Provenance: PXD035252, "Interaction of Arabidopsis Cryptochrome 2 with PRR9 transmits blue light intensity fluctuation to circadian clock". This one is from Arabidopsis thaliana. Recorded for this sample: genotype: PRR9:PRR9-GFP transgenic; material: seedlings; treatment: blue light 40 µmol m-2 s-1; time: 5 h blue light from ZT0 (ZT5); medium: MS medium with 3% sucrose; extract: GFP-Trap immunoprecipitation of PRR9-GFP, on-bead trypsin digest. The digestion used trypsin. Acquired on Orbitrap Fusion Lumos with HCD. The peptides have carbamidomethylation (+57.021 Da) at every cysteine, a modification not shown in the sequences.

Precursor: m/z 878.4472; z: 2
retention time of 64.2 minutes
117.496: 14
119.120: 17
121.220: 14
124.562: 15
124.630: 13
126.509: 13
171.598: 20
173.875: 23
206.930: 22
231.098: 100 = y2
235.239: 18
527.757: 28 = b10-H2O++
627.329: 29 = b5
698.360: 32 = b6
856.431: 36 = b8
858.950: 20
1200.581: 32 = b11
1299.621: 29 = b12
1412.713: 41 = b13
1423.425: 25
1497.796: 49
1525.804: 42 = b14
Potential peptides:
1. RQNEVASASEQVIIPD [probable]
Elemental formula: C73H122N22O28; Calculated monoisotopic mass: 1754.8799 Da; Precursor error: -0.0 ppm; Bond coverage: 7 of 15; Precursor neutral mass: 1754.880 Da; Specificity: one end was not made by the enzyme; Stretches of unproven order: R1-V5, S7-A8, S9-Q11, P15-D16